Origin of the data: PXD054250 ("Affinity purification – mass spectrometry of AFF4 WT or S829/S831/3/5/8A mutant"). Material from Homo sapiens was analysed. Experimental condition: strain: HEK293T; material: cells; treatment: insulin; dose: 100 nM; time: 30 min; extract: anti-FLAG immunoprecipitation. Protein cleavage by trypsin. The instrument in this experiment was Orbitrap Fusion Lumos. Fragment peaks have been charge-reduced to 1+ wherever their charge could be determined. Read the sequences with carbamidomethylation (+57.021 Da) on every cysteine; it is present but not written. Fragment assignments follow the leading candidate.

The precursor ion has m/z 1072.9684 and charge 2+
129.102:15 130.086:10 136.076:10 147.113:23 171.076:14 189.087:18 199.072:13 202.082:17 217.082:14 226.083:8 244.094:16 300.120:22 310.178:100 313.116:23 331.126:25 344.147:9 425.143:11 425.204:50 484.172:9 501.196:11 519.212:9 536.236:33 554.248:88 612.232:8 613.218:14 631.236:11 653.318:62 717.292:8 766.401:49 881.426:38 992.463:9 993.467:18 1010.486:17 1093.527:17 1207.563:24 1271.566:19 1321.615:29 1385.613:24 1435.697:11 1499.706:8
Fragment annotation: 310.18 y2; 554.25 y4; 653.32 y5; 425.20 y3; 766.40 y6; 881.43 y7; 536.24 y4-H2O; 331.13 NSE internal; 1385.61 y11; 147.11 y1; 313.12 NSE-H2O internal; 300.12 b3-NH3; 1271.57 y10; 189.09 b2; 1010.49 y8; 202.08 NS internal; 129.10 y1-H2O; 171.08 b2-H2O; 217.08 SE internal; 199.07 SE-H2O internal; 501.20 b5-NH3; 136.08 imm Y; 130.09 y1-NH3; 344.15 VED internal; 992.46 y8-H2O
Putative peptide: TSQNSELNNM(ox)Q(deam)DLVEDYK
Assignment confidence: 0.50
Other contenders: TSQ(deam)NSELNNM(ox)QDLVEDYK [0.30]; TSQNSELNN(deam)M(ox)QDLVEDYK [0.15]
Protein: Keratin, type II cytoskeletal 2 epidermal (KRT2, P35908); Taxon: Homo sapiens